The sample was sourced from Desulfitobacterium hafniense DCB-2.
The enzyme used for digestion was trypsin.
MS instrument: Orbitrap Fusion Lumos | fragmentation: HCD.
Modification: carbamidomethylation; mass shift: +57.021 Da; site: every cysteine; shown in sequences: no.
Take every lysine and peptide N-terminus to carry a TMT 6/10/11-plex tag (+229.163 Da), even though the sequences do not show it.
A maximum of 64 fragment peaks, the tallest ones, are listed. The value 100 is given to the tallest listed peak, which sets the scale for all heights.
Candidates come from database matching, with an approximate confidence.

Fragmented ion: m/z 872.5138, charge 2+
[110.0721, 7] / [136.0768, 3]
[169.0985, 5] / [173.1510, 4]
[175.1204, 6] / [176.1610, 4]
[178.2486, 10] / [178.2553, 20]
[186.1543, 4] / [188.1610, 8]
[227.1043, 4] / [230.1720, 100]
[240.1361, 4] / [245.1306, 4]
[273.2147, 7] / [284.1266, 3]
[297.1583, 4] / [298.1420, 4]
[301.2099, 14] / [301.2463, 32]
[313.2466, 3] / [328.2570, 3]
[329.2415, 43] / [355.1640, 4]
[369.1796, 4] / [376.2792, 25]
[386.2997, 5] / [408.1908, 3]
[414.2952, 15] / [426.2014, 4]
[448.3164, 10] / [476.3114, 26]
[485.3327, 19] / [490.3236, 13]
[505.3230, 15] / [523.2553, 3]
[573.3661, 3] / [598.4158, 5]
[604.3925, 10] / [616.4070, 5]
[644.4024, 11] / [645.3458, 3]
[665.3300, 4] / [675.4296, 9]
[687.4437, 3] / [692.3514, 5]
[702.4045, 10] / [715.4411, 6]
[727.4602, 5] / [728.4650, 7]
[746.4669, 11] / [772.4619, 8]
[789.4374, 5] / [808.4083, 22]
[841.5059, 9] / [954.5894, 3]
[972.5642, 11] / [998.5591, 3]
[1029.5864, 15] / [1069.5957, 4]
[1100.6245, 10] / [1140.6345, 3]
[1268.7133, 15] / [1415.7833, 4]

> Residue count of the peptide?
Residue count: 13.

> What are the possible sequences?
{"VFPAAGPEAAVEK": 0.99}

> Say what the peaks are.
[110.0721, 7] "?" / [136.0768, 3] "?"
[169.0985, 5] "internal PA" / [173.1510, 4] "?"
[175.1204, 6] "?" / [176.1610, 4] "?"
[178.2486, 10] "?" / [178.2553, 20] "?"
[186.1543, 4] "?" / [188.1610, 8] "?"
[227.1043, 4] "internal PE" / [230.1720, 100] "cleaved tag"
[240.1361, 4] "internal PAA" / [245.1306, 4] "internal FP"
[273.2147, 7] "?" / [284.1266, 3] "internal GPE"
[297.1583, 4] "internal PAAG" / [298.1420, 4] "internal PEA"
[301.2099, 14] "?" / [301.2463, 32] "a1+"
[313.2466, 3] "?" / [328.2570, 3] "?"
[329.2415, 43] "b1+" / [355.1640, 4] "internal AGPE"
[369.1796, 4] "internal PEAA" / [376.2792, 25] "y1+"
[386.2997, 5] "?" / [408.1908, 3] "?"
[414.2952, 15] "?" / [426.2014, 4] "?"
[448.3164, 10] "a2+" / [476.3114, 26] "b2+"
[485.3327, 19] "?" / [490.3236, 13] "?"
[505.3230, 15] "y2+" / [523.2553, 3] "internal PAAGPE"
[573.3661, 3] "b3+" / [598.4158, 5] "?"
[604.3925, 10] "y3+" / [616.4070, 5] "a4+"
[644.4024, 11] "b4+" / [645.3458, 3] "?"
[665.3300, 4] "?" / [675.4296, 9] "y4+"
[687.4437, 3] "a5+" / [692.3514, 5] "?"
[702.4045, 10] "?" / [715.4411, 6] "b5+"
[727.4602, 5] "?" / [728.4650, 7] "?"
[746.4669, 11] "y5+" / [772.4619, 8] "b6+"
[789.4374, 5] "?" / [808.4083, 22] "?"
[841.5059, 9] "?" / [954.5894, 3] "?"
[972.5642, 11] "y7+" / [998.5591, 3] "b8+"
[1029.5864, 15] "y8+" / [1069.5957, 4] "b9+"
[1100.6245, 10] "y9+" / [1140.6345, 3] "b10+"
[1268.7133, 15] "y11+" / [1415.7833, 4] "y12+"

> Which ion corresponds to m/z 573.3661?
It is b3+ at m/z 573.3661: the first 3 residues (VFP), charge 1+.

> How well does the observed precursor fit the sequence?
The m/z should be 872.5059 in theory, so the error is +9.0 ppm.